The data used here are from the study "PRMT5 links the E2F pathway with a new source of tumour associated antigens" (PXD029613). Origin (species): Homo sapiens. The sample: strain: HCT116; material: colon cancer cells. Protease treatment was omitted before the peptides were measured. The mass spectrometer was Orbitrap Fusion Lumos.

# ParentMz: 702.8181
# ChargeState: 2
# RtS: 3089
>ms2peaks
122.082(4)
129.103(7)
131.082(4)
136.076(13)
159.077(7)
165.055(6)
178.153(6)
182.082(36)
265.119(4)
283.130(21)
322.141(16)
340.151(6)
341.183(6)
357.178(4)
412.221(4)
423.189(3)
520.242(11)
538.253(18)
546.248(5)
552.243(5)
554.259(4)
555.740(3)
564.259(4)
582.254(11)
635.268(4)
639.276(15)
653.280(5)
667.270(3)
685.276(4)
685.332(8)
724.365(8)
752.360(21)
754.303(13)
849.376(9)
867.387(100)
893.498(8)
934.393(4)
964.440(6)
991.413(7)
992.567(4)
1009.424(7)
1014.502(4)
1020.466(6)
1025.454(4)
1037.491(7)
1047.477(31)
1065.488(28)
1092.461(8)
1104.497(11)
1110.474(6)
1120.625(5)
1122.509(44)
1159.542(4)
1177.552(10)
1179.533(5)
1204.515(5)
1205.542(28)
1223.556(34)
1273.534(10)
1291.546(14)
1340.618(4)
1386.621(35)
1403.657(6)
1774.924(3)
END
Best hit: ISDEHGIDPTGTY, high, 99%
Chemical formula: C60H89N15O24 | Precursor error: +0.8 ppm | Matched intensity: 72% | Backbone bonds with an ion: 10 of 12 | Order taken from the database: D3-H5
What each peak is: y1 +Y = 182.08; y2 +T = 283.13; y3 +G = 340.15; y5 +PT = 538.25; y6 +D = 653.28; y11 = 1204.52; y12 +S = 1291.55; b5 = 582.25; b6 +G = 639.28; b7 +I = 752.36; b8 +D = 867.39; b9 +P = 964.44; b10 +T = 1065.49; b11 +G = 1122.51; b12 +T = 1223.56; y2-H2O = 265.12; y3-H2O = 322.14; y4-H2O = 423.19; y5-H2O = 520.24; y6-H2O = 635.27; y12-H2O = 1273.53; b8-H2O = 849.38; b10-H2O = 1047.48; b11-H2O = 1104.50; b12-H2O = 1205.54; a5 = 554.26; a7 = 724.37; a10 = 1037.49; int TG-CO = 131.08; int TG = 159.08; int PTGT = 357.18; imm. Y = 136.08